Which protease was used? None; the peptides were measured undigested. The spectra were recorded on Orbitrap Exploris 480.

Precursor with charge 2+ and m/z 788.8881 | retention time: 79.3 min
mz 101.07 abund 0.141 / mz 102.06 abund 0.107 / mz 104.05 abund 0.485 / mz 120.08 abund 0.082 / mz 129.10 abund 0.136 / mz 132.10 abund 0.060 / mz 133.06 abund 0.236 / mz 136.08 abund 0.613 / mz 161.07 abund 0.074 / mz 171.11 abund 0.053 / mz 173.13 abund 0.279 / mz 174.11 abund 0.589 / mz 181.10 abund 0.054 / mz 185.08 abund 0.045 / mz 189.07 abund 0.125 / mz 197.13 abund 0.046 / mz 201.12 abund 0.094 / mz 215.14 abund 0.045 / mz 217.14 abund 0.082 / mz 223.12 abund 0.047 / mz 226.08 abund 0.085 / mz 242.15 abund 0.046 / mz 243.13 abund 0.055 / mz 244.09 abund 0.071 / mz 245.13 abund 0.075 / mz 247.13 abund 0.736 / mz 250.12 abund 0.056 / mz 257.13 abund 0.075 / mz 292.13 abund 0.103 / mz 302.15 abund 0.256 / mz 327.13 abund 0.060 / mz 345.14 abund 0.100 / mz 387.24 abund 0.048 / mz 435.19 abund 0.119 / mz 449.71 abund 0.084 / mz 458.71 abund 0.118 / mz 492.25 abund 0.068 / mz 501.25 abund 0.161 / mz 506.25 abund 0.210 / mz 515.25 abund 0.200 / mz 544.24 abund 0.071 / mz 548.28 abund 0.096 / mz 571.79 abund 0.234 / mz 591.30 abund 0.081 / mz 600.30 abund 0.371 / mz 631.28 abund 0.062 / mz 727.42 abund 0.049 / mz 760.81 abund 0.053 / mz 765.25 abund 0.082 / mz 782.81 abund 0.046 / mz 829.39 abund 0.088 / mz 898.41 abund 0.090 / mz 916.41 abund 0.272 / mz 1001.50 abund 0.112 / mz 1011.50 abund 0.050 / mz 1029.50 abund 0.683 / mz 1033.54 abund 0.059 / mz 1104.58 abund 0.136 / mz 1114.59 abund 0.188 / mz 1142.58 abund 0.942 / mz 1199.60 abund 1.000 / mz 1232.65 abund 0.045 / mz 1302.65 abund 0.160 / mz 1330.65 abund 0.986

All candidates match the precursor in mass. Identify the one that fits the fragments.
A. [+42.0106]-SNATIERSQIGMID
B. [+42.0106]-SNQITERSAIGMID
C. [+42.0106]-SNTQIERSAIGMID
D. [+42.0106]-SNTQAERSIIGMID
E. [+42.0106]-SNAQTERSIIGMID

D: [+42.0106]-SNTQAERSIIGMID.

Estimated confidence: 0.99
Fragment annotation: immonium Q 101.07, a1 102.06, immonium M 104.05, internal GM-CO 161.07, internal IG 171.11, internal SI-CO 173.13, internal GM 189.07, internal SI 201.12, internal MI-CO 217.14, b2-H2O 226.08, b2 244.09, internal MI 245.13, y2 247.13, internal IGM 302.15, b3-H2O 327.13, b3 345.14, y4 435.19, b8-H2O^2+ 449.71, b8^2+ 458.71, b9-H2O^2+ 506.25, b9^2+ 515.25, b5 544.24, y5 548.28, b10^2+ 571.79, b11-H2O^2+ 591.30, b11^2+ 600.30, b7 829.39, b8-H2O 898.41, b8 916.41, a9 1001.50, b9 1029.50, y9 1033.54, y10 1104.58, a10 1114.59, b10 1142.58, b11 1199.60, a12 1302.65, b12 1330.65